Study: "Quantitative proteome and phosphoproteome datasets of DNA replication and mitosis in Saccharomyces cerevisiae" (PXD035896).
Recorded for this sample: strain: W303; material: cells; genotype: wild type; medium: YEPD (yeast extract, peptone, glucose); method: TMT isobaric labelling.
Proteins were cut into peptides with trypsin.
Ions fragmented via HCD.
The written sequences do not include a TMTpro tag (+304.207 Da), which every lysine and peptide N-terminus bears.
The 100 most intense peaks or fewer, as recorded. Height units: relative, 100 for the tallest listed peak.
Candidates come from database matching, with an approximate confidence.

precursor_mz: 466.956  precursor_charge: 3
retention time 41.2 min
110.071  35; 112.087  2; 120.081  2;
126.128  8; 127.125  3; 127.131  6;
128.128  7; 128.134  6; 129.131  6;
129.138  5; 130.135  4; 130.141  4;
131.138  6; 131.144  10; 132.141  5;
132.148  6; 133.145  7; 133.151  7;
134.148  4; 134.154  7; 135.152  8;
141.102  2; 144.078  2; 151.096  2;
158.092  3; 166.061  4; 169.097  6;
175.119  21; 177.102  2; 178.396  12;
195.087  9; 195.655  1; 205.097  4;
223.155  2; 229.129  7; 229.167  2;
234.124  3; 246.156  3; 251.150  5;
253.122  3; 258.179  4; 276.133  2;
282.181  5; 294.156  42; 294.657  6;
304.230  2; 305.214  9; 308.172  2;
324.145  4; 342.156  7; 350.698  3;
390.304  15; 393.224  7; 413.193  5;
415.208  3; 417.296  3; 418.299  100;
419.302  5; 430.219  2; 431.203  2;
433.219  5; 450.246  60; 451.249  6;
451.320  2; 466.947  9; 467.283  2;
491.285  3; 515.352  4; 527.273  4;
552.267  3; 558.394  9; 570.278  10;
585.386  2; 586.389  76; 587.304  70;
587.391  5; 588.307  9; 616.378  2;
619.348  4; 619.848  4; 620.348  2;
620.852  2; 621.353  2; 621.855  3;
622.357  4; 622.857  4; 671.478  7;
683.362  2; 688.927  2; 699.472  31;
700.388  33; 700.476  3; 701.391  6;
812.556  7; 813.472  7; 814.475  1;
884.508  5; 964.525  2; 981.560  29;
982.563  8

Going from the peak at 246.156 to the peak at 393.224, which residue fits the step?
Subtraction gives 147.068, which matches the residue mass of phenylalanine (F) (147.068).

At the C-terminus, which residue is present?
The residue is arginine (R).

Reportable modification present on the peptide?
No, nothing to report.

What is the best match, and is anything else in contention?
#1 IPAIIHGFAR, 99%

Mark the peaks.
175.119 y1; 246.156 y2; 393.224 y3; 450.246 y4; 587.304 y5; 294.156 y5^2+; 700.388 y6; 350.698 y6^2+; 813.472 y7; 884.508 y8; 981.560 y9; 491.285 y9^2+; 418.299 b1; 515.352 b2; 586.389 b3; 699.472 b4; 812.556 b5; 158.092 y1-NH3; 229.129 y2-NH3; 433.219 y4-NH3; 570.278 y5-NH3; 683.362 y6-NH3; 390.304 a1; 558.394 a3; 671.478 a4; 141.102 int PA-CO; 169.097 int PA; 177.102 int GF-CO; 195.087 int HG; 205.097 int GF; 223.155 int IH-CO; 251.150 int IH; 276.133 int GFA; 282.181 int PAI; 308.172 int IHG; 342.156 int HGF; 413.193 int HGFA; 110.071 immonium H; 112.087 immonium R-NH3; 120.081 immonium F; 305.214 intact tag; 126.128 tag reporter; 127.125 tag reporter; 127.131 tag reporter; 128.128 tag reporter; 128.134 tag reporter; 129.131 tag reporter; 129.138 tag reporter; 130.135 tag reporter; 130.141 tag reporter; 131.138 tag reporter; 131.144 tag reporter; 132.141 tag reporter; 132.148 tag reporter; 133.145 tag reporter; 133.151 tag reporter; 134.148 tag reporter; 134.154 tag reporter; 135.152 tag reporter; 294.657 y5^2+ iso1; 419.302 b1 iso1; 451.249 y4 iso1; 587.391 b3 iso1; 588.307 y5 iso1; 700.476 b4 iso1; 701.391 y6 iso1; 814.475 y7 iso1; 982.563 y9 iso1

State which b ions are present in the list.
b1, b2, b3, b4 and b5.